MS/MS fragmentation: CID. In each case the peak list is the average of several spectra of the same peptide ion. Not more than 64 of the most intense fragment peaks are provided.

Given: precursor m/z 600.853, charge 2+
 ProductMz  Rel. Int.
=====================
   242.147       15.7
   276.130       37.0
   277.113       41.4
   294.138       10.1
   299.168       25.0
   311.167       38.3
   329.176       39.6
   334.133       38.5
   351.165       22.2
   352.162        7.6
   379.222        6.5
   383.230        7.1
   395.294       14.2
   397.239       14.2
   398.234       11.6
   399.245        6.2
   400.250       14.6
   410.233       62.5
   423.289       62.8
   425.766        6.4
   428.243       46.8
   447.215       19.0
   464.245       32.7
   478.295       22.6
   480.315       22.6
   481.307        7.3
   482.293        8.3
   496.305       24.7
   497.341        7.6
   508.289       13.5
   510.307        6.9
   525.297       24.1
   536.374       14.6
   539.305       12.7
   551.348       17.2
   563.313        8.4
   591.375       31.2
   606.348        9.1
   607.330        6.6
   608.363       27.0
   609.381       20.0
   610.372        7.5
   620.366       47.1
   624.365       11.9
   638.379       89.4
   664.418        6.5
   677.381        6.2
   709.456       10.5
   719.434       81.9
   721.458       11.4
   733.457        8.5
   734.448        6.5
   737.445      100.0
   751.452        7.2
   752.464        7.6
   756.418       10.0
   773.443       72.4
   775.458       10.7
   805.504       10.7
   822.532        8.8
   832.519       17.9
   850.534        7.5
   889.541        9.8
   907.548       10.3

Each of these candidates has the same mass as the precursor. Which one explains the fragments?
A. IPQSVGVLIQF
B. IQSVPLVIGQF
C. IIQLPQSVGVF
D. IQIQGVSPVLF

Choice B, IQSVPLVIGQF. b and y ions with a match: 4 for A, 13 for B, 1 for C and 1 for D.

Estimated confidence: firm
Fragment matches: b2 = 242.147; y2-H2O = 276.130; y2-NH3 = 277.113; y2 = 294.138; internal-IGQ = 299.168; b3-H2O = 311.167; b3 = 329.176; y3-NH3 = 334.133; y3 = 351.165; y3+i = 352.162; internal-SVPL = 397.239; internal-VIGQ = 398.234; a4 = 400.250; b4-H2O = 410.233; internal-PLVI = 423.289; b4 = 428.243; y4-NH3 = 447.215; y4 = 464.245; internal-PLVIG = 480.315; b5 = 525.297; y5 = 563.313; internal-PLVIGQ = 608.363; b6-H2O = 620.366; b6 = 638.379; a7 = 709.456; b7-H2O = 719.434; b7 = 737.445; y7-NH3 = 756.418; y7 = 773.443; a8 = 822.532; b8-H2O = 832.519; b8 = 850.534; b9-H2O = 889.541; b9 = 907.548